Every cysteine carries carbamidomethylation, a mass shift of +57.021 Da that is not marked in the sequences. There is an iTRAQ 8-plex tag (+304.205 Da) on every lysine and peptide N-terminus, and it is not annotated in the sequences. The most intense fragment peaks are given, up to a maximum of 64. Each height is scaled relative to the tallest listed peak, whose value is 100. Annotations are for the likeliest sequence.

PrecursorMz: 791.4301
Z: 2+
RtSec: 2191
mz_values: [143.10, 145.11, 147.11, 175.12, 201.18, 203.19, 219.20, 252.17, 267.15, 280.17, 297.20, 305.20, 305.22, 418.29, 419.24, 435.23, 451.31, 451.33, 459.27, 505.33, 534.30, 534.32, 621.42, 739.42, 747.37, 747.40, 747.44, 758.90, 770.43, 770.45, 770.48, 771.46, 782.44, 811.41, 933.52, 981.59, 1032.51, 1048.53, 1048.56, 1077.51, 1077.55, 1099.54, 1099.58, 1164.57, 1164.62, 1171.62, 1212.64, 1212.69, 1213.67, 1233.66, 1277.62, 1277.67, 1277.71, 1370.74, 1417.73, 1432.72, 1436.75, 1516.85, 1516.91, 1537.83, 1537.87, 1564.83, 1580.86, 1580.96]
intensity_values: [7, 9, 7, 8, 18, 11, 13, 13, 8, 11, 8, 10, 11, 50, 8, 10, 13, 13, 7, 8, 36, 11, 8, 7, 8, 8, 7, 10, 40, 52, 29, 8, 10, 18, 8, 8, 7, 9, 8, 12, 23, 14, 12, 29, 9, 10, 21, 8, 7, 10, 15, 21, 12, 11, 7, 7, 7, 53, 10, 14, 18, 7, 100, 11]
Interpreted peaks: 418.29 b1; 534.30 y4; 1164.57 y10; 1077.55 y9; 435.23 y3; 782.44 p-H2O++; 175.12 y1; 1048.56 b7; 505.33 b2; 933.52 b6
Match: LSPSLMDVPYR - 0.98
Monoisotopic mass: 1580.8539 Da; Mass error: -5.2 ppm; Share of listed intensity explained: 19%; Cleavages seen: 6 of 10; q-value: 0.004; From protein: Glycogen debranching enzyme (AGL, A0ABI7YP35); Species: Felis catus; Order not fixed by the main ion series: P3-M6, P9-Y10

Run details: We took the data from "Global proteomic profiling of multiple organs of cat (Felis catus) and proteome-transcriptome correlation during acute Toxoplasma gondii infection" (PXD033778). In terms of species, the sample is from Felis catus. Sample conditions: time: 7 days post-infection. enzyme=trypsin. Instrument: TripleTOF 5600.